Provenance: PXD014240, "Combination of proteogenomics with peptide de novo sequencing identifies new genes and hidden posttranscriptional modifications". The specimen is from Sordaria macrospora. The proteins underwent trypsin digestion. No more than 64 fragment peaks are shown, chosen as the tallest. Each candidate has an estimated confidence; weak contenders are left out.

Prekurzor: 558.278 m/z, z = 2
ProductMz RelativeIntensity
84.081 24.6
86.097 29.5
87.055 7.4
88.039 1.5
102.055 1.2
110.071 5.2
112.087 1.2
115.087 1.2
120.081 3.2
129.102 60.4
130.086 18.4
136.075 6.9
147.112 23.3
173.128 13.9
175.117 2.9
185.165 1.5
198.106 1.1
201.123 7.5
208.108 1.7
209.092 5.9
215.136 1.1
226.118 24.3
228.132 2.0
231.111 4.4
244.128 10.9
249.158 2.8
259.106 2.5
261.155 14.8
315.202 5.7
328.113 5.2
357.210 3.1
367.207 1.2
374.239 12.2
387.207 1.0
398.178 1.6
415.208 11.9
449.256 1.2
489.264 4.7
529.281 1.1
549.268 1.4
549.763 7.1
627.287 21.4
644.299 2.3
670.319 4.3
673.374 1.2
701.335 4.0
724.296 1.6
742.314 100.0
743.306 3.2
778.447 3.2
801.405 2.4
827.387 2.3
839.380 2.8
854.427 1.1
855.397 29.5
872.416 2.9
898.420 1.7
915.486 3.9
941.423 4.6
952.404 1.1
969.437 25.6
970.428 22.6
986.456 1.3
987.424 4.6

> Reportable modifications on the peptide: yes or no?
Yes, modified as follows: cyclisation to pyroglutamate on the N-terminus.

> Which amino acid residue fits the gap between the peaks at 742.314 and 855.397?
Peak-to-peak difference 113.083; matches leucine or isoleucine (L/I), residue mass 113.084.

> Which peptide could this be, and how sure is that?
(pyro)-QFRPDDLNK
Estimated confidence: 99%

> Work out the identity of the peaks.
[(742.314, "b6"), (129.102, "y1-H2O"), (86.097, "Imm-L/I"), (855.397, "b7"), (969.437, "b8"), (84.081, "Imm-K-NH3"), (147.112, "y1"), (627.287, "b5"), (130.086, "y1-NH3"), (261.155, "y2"), (374.239, "y3"), (415.208, "b3"), (244.128, "y2-NH3"), (87.055, "Imm-N"), (549.763, "prec-NH3++"), (328.113, "internal PDD"), (489.264, "y4"), (231.111, "a2"), (120.081, "Imm-F"), (357.210, "y3-NH3"), (259.106, "b2"), (228.132, "internal LN"), (398.178, "b3-NH3"), (724.296, "b6-H2O"), (88.039, "Imm-D"), (549.268, "prec-H2O++"), (112.087, "Imm-R-NH3"), (952.404, "b8-NH3")]

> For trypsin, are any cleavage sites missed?
The peptide contains none.

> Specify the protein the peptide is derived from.
N-acetyltransferase domain-containing protein (SMACR_03972, A0A8S8ZZJ8), residues 6 to 14.